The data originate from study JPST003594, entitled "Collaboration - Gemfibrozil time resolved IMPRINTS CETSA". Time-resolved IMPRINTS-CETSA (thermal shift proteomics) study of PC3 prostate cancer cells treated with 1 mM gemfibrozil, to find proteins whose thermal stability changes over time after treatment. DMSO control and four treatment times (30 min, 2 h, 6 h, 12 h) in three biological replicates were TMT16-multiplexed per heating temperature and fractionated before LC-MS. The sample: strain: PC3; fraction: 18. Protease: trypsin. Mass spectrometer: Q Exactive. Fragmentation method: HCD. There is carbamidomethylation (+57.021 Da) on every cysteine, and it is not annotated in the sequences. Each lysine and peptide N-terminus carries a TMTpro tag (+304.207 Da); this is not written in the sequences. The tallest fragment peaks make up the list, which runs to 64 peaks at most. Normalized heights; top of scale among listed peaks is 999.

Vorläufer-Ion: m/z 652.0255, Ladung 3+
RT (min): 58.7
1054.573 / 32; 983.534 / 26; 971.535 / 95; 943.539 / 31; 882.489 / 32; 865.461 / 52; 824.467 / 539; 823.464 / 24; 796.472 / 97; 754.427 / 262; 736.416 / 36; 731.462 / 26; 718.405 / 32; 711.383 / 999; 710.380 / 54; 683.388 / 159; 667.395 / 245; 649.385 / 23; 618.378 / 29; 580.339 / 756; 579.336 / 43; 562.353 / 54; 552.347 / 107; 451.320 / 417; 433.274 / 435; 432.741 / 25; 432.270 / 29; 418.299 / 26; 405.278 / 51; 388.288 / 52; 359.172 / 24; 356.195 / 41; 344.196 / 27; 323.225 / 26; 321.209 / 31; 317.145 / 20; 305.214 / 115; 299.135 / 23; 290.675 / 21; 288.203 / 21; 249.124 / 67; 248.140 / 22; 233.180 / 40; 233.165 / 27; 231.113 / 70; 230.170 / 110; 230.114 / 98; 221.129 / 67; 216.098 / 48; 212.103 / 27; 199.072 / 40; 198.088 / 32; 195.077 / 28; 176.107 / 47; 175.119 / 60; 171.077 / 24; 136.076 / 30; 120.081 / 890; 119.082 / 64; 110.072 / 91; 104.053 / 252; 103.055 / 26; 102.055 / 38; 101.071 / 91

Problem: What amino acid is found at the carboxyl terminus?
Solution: Lysine (K)

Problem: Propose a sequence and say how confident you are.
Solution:
1. QFMIFTQSSEK (confidence 0.99)

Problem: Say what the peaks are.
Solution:
y1	451.320
y3	667.395
y4	754.427
y5	882.489
y6	983.534
b1	433.274
b2	580.339
b3	711.383
b4	824.467
b5	971.535
y2-18	562.353
y3-18	649.385
y4-18	736.416
y5-17	865.461
y5-18^2	432.741
b6-18	1054.573
a1	405.278
a2	552.347
a3	683.388
a4	796.472
a5	943.539
internal QS-18	198.088
internal TQ-18	212.103
internal QS	216.098
internal FT-28	221.129
internal TQ	230.114
internal FT-18	231.113
internal FT	249.124
internal TQS-18	299.135
internal TQS	317.145
immonium Q	101.071
immonium E	102.055
immonium M	104.053
immonium F	120.081
whole tag	305.214

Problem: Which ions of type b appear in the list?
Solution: b1, b2, b3, b4 and b5.

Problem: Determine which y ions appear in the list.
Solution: y1, y3, y4, y5 and y6.

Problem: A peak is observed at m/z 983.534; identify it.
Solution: The peak at m/z 983.534 is the ion y6, which here means the last 6 residues (TQSSEK), charge 1+.

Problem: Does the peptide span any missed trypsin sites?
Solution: Missed cleavages: none.